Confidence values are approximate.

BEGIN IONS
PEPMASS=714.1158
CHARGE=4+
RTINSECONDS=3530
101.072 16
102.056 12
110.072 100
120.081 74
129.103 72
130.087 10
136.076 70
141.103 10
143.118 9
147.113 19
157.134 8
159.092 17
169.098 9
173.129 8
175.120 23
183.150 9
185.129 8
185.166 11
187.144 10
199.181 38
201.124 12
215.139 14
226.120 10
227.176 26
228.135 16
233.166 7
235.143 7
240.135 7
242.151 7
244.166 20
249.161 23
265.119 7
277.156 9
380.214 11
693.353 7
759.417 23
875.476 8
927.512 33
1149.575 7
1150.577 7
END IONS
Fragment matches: {"y1": 175.120, "y6": 759.417, "y6 2+": 380.214, "y8": 927.512, "imm(Q)": 101.072, "imm(E)": 102.056, "imm(H)": 110.072, "imm(F)": 120.081, "imm(W)": 159.092}
Proposed sequence: KWEFSVPFHQALN[+0.9840]GFHPAPLC[+57.0215]TIR
Confidence: 45%
Could also be: other - 55%
Precursor neutral mass: 2852.434 Da

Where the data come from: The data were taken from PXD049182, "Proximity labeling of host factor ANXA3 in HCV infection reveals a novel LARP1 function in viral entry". The sample: organism: Homo sapiens; hepatitis C virus; strain: Huh7.5; material: cell lysate streptavidin pull-down; extract: biotinylated proteins, streptavidin enrichment, in-gel trypsin digest. Digestion protease: trypsin. Peptides were fragmented with HCD and the spectra were recorded on Q Exactive.